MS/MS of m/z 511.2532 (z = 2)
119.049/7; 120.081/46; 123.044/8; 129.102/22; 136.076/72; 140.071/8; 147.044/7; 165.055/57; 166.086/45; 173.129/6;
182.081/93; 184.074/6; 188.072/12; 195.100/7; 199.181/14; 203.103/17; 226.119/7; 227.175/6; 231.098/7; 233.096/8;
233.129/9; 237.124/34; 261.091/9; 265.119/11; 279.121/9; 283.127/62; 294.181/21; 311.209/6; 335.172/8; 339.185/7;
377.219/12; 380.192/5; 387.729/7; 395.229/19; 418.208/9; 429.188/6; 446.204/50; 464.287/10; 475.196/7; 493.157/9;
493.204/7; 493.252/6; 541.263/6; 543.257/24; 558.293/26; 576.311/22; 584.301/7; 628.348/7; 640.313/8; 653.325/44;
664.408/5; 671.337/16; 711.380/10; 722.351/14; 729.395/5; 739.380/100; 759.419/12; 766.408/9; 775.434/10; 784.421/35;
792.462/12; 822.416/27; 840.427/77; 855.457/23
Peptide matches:
* YPGQPPVTY: strong
Formula: C49H68N10O14; Theoretical neutral mass: 1020.4916 Da; Intensity explained: 52%; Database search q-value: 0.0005; Source protein: Annexin A11 (ANXA11, P50995); Order taken from the database: Y1-Q4
Fragment assignments:
119.049/7 "?"; 120.081/46 "?"; 123.044/8 "?"; 129.102/22 "?"; 136.076/72 "immonium Y"; 140.071/8 "?"; 147.044/7 "?"; 165.055/57 "?"; 166.086/45 "?"; 173.129/6 "?";
182.081/93 "y1"; 184.074/6 "?"; 188.072/12 "?"; 195.100/7 "?"; 199.181/14 "?"; 203.103/17 "?"; 226.119/7 "int(QP)"; 227.175/6 "?"; 231.098/7 "?"; 233.096/8 "?";
233.129/9 "a2"; 237.124/34 "?"; 261.091/9 "?"; 265.119/11 "y2-H2O"; 279.121/9 "?"; 283.127/62 "y2"; 294.181/21 "int(PPV)"; 311.209/6 "?"; 335.172/8 "?"; 339.185/7 "?";
377.219/12 "?"; 380.192/5 "int(PGQP)"; 387.729/7 "?"; 395.229/19 "int(PPVT)"; 418.208/9 "a4"; 429.188/6 "?"; 446.204/50 "b4"; 464.287/10 "?"; 475.196/7 "?"; 493.157/9 "?";
493.204/7 "?"; 493.252/6 "?"; 541.263/6 "?"; 543.257/24 "b5"; 558.293/26 "y5-H2O"; 576.311/22 "int(PGQPPV)"; 584.301/7 "?"; 628.348/7 "?"; 640.313/8 "b6"; 653.325/44 "?";
664.408/5 "?"; 671.337/16 "?"; 711.380/10 "a7"; 722.351/14 "b7-NH3"; 729.395/5 "?"; 739.380/100 "b7"; 759.419/12 "?"; 766.408/9 "?"; 775.434/10 "?"; 784.421/35 "?";
792.462/12 "?"; 822.416/27 "b8-H2O"; 840.427/77 "b8"; 855.457/23 "?"

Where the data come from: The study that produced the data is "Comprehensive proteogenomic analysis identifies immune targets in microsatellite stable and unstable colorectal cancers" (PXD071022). The sample analysed here came from Homo sapiens. Sample conditions: material: primary tumor tissue (sigmoid colon); clinical group: colon adenocarcinoma; extract: HLA class I peptides (W6/32 immunoprecipitation). Take into account that no protease digestion was applied to these peptides. Spectrometer: Orbitrap Ascend.